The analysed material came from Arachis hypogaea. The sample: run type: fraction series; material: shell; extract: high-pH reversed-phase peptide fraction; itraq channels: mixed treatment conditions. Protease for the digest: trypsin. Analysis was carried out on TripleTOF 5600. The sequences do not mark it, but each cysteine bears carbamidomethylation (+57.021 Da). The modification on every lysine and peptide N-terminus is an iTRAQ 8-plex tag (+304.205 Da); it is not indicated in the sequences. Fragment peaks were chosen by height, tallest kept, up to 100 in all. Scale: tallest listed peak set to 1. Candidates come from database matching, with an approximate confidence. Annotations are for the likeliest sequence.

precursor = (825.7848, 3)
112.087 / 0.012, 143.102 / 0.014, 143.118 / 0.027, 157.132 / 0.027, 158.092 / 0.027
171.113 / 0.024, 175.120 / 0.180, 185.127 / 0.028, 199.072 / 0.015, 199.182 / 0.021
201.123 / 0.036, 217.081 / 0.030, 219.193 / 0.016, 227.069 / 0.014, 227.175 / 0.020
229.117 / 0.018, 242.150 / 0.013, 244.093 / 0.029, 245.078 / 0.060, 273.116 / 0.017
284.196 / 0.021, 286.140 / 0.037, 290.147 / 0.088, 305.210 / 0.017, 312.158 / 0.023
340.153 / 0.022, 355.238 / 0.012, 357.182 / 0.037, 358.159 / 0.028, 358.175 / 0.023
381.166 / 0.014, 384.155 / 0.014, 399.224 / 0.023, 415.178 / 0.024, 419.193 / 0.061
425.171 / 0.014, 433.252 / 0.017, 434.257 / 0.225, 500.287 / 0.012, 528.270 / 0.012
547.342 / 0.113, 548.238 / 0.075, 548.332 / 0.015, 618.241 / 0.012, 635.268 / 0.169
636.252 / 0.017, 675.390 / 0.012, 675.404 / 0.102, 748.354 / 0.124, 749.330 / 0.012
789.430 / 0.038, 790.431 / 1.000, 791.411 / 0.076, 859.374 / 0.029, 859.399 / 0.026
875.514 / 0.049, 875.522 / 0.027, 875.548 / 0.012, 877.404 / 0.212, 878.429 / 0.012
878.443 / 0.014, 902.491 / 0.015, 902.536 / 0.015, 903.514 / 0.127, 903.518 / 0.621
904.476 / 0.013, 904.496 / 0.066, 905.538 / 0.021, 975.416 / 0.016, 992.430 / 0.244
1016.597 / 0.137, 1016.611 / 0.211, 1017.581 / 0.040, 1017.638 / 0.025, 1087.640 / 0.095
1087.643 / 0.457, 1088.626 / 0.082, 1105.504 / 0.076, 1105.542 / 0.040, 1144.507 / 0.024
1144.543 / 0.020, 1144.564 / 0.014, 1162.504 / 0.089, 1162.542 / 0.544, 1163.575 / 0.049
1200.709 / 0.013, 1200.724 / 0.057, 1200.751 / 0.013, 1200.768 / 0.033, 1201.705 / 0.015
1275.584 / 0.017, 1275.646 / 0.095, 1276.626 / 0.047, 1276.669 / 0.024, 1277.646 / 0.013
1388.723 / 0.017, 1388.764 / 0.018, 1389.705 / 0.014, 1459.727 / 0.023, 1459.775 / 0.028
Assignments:
  175.120 y1 +R
  290.147 y2 +D
  419.193 y3 +E
  548.238 y4 +E
  635.268 y5 +S
  748.354 y6 +L
  877.404 y7 +E
  992.430 y8 +D
  1105.504 y9 +L
  1162.504 y10 +G
  1388.723 y12 +IL
  1459.727 y13 +A
  434.257 b1 +E
  547.342 b2 +L
  675.404 b3 +Q
  790.431 b4 +D
  903.514 b5 +I
  1016.597 b6 +I
  1087.640 b7 +A
  1200.709 b8 +I
  158.092 y1-NH3
  273.116 y2-NH3
  618.241 y5-NH3
  859.374 y7-H2O
  1144.507 y10-H2O
  875.522 a5
  143.118 internal-LG-CO
  171.113 internal-LG
  185.127 internal-IA
  199.182 internal-II-CO
  201.123 internal-LS
  227.069 internal-DE-H2O
  227.175 internal-II
  242.150 internal-LQ
  244.093 internal-QD
  245.078 internal-DE
  286.140 internal-GLD
  355.238 internal-AILG
  399.224 internal-LGLD
  112.087 immonium R-NH3
Sequences that fit:
1) ELQDIIAILGLDELSEEDR [confident, 99%]
PTMs: only the fixed ones
Chemical formula: C100[13C]7H179N26[15N]O39
Calculated monoisotopic mass: 2474.3059 Da
Precursor error: +10.8 ppm
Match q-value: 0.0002
Neutral mass: 2474.333 Da